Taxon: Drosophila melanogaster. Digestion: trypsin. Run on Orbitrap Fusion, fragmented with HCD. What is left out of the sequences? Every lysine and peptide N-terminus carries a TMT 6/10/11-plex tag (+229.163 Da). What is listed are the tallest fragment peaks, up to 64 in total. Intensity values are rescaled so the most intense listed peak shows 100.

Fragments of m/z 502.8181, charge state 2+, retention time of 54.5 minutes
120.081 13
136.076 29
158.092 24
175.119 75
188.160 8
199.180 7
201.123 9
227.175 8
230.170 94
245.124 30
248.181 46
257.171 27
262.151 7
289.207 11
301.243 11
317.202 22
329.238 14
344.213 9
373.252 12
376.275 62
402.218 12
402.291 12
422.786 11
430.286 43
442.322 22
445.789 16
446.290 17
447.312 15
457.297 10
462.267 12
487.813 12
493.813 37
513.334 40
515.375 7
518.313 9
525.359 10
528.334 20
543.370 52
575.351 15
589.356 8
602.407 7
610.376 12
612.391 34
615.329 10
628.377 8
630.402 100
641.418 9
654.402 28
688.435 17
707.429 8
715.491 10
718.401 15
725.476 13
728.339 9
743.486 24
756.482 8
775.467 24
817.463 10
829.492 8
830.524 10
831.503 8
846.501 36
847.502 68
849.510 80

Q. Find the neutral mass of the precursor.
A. M = (m/z − 1.00728) × 2 = 1003.622 Da.

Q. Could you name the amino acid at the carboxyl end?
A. Arginine (R).

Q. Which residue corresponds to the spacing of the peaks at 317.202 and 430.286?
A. The distance between the peaks is 113.084, which fits the residue mass of leucine or isoleucine (L/I), 113.084.

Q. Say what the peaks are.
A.
- 158.092: y1-NH3
- 175.119: y1
- 230.170: intact tag
- 245.124: y2-NH3
- 262.151: y2
- 289.207: a1
- 317.202: b1
- 402.291: a2
- 430.286: b2
- 462.267: y4
- 493.813: prec-H2O(2+)
- 515.375: a3
- 525.359: b3-H2O
- 543.370: b3
- 575.351: y5
- 602.407: a4
- 612.391: b4-H2O
- 630.402: b4
- 688.435: y6
- 715.491: a5
- 725.476: b5-H2O
- 743.486: b5
- 830.524: b6

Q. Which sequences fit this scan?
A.
1. SLLSLSR (confidence 99%)

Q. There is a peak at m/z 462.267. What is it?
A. The peak at m/z 462.267 belongs to y4, i.e. the last 4 residues (SLSR), charge 1+.

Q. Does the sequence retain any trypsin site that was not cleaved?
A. It has none.

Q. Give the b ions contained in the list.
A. b1, b2, b3, b4, b5 and b6.